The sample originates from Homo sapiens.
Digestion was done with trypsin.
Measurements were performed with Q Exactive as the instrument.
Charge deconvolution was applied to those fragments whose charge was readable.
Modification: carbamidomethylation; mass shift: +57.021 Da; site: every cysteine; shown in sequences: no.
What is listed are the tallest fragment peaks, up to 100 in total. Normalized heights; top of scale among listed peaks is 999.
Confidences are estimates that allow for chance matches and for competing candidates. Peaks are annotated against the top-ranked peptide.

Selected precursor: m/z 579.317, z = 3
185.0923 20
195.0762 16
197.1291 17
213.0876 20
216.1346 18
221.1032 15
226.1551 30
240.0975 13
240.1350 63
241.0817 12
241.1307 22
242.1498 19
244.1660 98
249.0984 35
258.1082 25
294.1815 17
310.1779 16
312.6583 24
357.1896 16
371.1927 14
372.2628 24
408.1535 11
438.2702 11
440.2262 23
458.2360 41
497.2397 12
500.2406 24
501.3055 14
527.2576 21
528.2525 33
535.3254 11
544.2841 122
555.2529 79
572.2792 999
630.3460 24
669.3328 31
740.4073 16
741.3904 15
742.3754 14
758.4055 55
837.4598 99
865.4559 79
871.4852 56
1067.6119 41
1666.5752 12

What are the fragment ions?
y2 at 244.1660, y3 at 372.2628, y4 at 501.3055, y5 at 630.3460, y6 at 758.4055, y7 at 871.4852, y9 at 1067.6119, b3 at 357.1896, b4 at 458.2360, b5 at 572.2792, b6 at 669.3328, b8 at 865.4559, y2-H2O at 226.1551, y4-H2O^2 at 242.1498, y6-NH3^2 at 371.1927, b4-H2O at 440.2262, b5-NH3 at 555.2529, a5 at 544.2841, a8 at 837.4598, int(PV) at 197.1291, int(QE-H2O) at 240.0975, int(QE) at 258.1082, int(PPV) at 294.1815, int(PVIQ) at 438.2702, int(PPVIQ) at 535.3254

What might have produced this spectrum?
REATNPPVIQEEKPK (confidence 99%)

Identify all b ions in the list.
b3, b4, b5, b6 and b8.

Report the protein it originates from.
Protein disulfide-isomerase A3 (PDIA3, P30101), residues 482 to 496.

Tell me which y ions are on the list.
y2, y3, y4, y5, y6, y7 and y9.

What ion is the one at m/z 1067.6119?
The peak at m/z 1067.6119 is assigned to y9, which represents the last 9 residues (PVIQEEKPK), charge 1+.